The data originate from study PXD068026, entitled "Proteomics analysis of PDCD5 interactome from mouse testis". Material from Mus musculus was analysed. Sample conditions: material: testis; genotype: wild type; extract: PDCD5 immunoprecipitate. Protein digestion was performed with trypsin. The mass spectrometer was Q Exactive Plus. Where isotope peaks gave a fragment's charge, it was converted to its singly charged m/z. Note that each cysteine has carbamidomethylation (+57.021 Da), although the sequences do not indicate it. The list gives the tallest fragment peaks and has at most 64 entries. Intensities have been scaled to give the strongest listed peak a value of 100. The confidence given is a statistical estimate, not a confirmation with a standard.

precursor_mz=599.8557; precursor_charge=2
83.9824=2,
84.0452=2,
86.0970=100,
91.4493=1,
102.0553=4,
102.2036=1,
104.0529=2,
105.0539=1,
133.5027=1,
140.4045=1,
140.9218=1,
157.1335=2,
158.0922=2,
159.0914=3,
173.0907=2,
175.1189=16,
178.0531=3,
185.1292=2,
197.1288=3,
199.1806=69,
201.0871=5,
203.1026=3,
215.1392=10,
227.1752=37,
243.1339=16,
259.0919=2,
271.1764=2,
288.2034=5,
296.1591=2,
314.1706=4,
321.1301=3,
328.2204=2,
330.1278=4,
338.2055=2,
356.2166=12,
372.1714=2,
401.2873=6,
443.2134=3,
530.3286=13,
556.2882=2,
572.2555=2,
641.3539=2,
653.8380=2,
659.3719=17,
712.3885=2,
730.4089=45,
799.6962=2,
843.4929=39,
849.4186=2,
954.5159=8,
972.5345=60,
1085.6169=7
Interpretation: LLELAEELLR
Match probability: 0.99
Other contenders: none
Molecular formula: C54H95N13O17 | Calculated mass: 1197.6969 Da | Precursor error: -0.0 ppm | Intensity explained: 92% | Bond coverage: 9 of 9 | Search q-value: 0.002 | Termini: one end was not made by the enzyme | Residues whose order the peaks leave open: none
Peaks accounted for: 84.0452 is imm(E-H2O), 86.0970 is imm(L/I), 102.0553 is imm(E), 157.1335 is internal LA-CO, 158.0922 is y1-NH3, 173.0907 is internal AE-CO, 175.1189 is y1, 185.1292 is internal LA, 199.1806 is a2, 201.0871 is internal AE, 215.1392 is internal LE-CO, 227.1752 is b2, 243.1339 is internal LE, 259.0919 is internal EE, 271.1764 is y2-NH3, 288.2034 is y2, 296.1591 is internal ELA-H2O, 314.1706 is internal ELA, 328.2204 is a3, 330.1278 is internal AEE, 338.2055 is b3-H2O, 356.2166 is b3, 401.2873 is y3, 443.2134 is internal ELAE, 530.3286 is y4, 659.3719 is y5, 730.4089 is y6, 843.4929 is y7, 954.5159 is y8-H2O, 972.5345 is y8, 1085.6169 is y9